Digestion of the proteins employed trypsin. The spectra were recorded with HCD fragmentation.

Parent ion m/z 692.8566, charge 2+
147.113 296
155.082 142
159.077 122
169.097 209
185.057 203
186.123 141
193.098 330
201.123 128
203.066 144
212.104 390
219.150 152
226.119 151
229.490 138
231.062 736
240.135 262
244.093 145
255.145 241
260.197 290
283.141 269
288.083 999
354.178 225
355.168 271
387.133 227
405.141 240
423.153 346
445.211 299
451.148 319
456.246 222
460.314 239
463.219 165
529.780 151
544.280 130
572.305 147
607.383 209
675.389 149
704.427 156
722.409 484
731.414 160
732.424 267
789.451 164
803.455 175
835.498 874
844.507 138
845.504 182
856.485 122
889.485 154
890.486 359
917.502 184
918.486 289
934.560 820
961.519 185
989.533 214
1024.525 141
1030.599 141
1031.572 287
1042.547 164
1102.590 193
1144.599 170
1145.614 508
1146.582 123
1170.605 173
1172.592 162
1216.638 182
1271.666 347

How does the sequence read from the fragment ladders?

Precursor record: m/z 692.8566 | charge 2+ | neutral mass 1383.699 Da.

The y series is read from the C-terminus and starts from water plus a proton (19.018):
y1 147.113: +128.095 = K
y2 260.197: +113.084 = L/I
y4 460.314: +200.117 = a mass that would fit L/I + S, or T + V
y5 607.383: +147.069 = F
y6 722.409: +115.026 = D
y7 835.498: +113.089 = L/I
y8 934.560: +99.062 = V
Gap between the last y ion and the whole peptide (MH+): 450.15 = an open gap

Beginning at a proton (1.007), read the b ions from the N-terminus:
b2 231.062: +230.055 = a gap consistent with D + D
b3 288.083: +57.021 = G
b4 451.148: +163.065 = Y

That gives <230.055>GYVLDF<200.117>LK; these steps do not settle the rest. Any L could be I.

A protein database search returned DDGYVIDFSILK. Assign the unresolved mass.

- DD: calculated 230.054, observed 230.055
- SI: calculated 200.116, observed 200.117
Calculated mass 1383.692 Da; observed 1383.699 Da.

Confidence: secure, 99%
Ions assigned: 288.08: b3, 835.50: y7, 934.56: y8, 231.06: b2, 722.41: y6, 423.15: a4, 451.15: b4, 147.11: y1, 260.20: y2, 460.31: y4, 607.38: y5, 463.22: int(IDFS), 203.07: a2